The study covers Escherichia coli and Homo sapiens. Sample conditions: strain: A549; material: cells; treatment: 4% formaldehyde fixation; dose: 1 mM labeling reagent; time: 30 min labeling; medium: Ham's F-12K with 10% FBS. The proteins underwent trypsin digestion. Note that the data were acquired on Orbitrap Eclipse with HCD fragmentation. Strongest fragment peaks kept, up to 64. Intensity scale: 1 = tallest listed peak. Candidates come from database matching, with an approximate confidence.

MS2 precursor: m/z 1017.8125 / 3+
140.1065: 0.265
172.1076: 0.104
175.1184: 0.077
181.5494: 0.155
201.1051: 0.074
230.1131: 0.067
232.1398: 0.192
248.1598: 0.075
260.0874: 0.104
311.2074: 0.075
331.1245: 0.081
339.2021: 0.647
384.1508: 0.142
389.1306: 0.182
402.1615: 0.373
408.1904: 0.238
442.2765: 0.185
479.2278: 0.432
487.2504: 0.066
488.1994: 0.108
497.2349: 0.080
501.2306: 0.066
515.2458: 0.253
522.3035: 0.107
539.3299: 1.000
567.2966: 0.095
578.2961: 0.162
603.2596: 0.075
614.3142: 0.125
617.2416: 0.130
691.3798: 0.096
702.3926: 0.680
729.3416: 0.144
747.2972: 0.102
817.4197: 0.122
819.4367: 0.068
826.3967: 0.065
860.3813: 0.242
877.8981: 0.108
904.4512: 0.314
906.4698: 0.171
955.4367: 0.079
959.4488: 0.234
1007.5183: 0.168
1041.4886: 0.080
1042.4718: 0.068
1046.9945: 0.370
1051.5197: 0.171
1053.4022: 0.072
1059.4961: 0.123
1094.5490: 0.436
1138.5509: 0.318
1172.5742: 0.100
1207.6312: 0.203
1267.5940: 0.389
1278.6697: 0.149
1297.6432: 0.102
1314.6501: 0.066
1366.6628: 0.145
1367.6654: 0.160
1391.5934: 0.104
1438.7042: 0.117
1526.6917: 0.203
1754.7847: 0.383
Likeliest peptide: SGDAAIVDMVPGK[+56.0262]PMC[+57.0215]VESFSDYPPLGR (prob. 90%)
Precursor mass error: -1.0 ppm; Explained intensity: 66%; Bonds covered: 21 of 27; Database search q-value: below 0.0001; Measured neutral mass: 3050.416 Da
Peak assignments:
175.1184	y1
232.1398	y2
442.2765	y4
539.3299	y5
702.3926	y6
817.4197	y7
904.4512	y8
1051.5197	y9
1138.5509	y10
1267.5940	y11
1366.6628	y12
1526.6917	y13
1754.7847	y15
877.8981	y15++
1046.9945	y18++
260.0874	b3
331.1245	b4
402.1615	b5
515.2458	b6
614.3142	b7
729.3416	b8
860.3813	b9
959.4488	b10
1297.6432	b13
522.3035	y5-NH3
384.1508	b5-H2O
497.2349	b6-H2O
487.2504	a6
339.2021	PGK[+56.0262] internal
389.1306	PMC[+57.0215] internal
488.1994	PMC[+57.0215]V internal
567.2966	PGK[+56.0262]PM internal
617.2416	PMC[+57.0215]VE internal
1367.6654	y12 M+1